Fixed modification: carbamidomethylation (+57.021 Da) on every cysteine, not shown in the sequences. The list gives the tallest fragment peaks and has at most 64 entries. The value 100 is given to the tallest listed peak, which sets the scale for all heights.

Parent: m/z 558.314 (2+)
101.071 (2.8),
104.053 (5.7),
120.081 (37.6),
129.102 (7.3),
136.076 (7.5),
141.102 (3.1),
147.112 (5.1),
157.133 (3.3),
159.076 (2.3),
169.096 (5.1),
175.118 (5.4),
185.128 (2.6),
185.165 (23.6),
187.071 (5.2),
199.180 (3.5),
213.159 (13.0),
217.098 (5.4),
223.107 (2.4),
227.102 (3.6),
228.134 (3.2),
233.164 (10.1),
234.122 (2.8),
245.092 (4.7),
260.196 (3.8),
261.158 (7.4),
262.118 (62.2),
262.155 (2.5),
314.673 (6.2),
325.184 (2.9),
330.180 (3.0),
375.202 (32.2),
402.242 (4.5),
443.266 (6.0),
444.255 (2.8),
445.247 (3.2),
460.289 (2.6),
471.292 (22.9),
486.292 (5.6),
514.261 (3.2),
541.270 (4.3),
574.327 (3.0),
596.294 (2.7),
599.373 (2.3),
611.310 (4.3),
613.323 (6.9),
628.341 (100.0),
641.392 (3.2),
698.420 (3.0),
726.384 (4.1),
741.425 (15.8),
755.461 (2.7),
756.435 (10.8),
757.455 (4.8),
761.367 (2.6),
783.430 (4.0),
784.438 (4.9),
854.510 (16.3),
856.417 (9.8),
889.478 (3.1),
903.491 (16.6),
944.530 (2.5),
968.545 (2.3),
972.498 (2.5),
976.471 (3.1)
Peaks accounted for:
F immonium 120.081
y_1 175.118
int(PE) 227.102
int(NL) 228.134
a_2 234.122
b_2-17 245.092
b_2 262.118
y_5^2 314.673
b_3 375.202
y_3 402.242
y_4-17 514.261
y_5-17 611.310
y_5 628.341
y_6 741.425
y_7 854.510
y_8 968.545
Proposed peptide: FNLIPELNR
Confidence: 0.90
Formula: C51H82N14O14
Calculated monoisotopic mass: 1114.6135 Da
Explained intensity: 53%
Cleavages seen: 6 of 8
Precursor neutral mass: 1114.613 Da
Order not fixed by the main ion series: P5-E6, L7-N8

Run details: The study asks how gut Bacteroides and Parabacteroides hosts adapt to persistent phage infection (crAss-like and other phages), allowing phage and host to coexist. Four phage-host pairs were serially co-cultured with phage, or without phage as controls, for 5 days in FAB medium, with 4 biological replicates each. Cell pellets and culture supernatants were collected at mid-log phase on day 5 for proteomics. enzyme=trypsin. Fragmentation was carried out by HCD, with Orbitrap Exploris 480 as the instrument.